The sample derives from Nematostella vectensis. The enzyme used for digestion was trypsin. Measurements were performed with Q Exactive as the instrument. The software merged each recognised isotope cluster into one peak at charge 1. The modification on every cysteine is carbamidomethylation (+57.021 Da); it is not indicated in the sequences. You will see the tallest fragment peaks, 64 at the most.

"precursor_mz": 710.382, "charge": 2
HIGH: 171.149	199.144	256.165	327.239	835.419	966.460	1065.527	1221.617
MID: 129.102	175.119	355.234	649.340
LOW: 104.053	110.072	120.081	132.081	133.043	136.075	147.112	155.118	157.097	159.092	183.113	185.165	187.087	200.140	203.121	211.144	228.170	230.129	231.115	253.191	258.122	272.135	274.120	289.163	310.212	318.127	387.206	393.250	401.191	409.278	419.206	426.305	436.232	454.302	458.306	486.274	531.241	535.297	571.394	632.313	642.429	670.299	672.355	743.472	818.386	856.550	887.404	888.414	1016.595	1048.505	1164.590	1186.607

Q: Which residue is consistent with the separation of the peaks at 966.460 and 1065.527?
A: Observed difference: 99.067. Matching residue: valine (V). Residue mass: 99.068.

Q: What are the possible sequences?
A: VVGVVMWNVFNR
Conf.: almost certain

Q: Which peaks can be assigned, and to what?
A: 175.12: y1, 289.16: y2, 436.23: y3, 535.30: y4, 649.34: y5, 835.42: y6, 966.46: y7, 1065.53: y8, 1164.59: y9, 1221.62: y10, 199.14: b2, 256.17: b3, 355.23: b4, 454.30: b5, 272.14: y2-NH3, 419.21: y3-NH3, 632.31: y5-NH3, 818.39: y6-NH3, 1048.51: y8-NH3, 171.15: a2, 228.17: a3, 327.24: a4, 426.31: a5, 129.10: int. VG-CO, 157.10: int. VG, 203.12: int. VM-CO, 231.12: int. VM, 318.13: int. MW, 387.21: int. GVVM, 531.24: int. VMWN, 104.05: imm(M), 120.08: imm(F), 159.09: imm(W)

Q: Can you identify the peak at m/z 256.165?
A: m/z 256.165, ion b3, the first 3 residues (VVG), charge 1+.

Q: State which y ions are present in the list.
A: y1, y2, y3, y4, y5, y6, y7, y8, y9 and y10.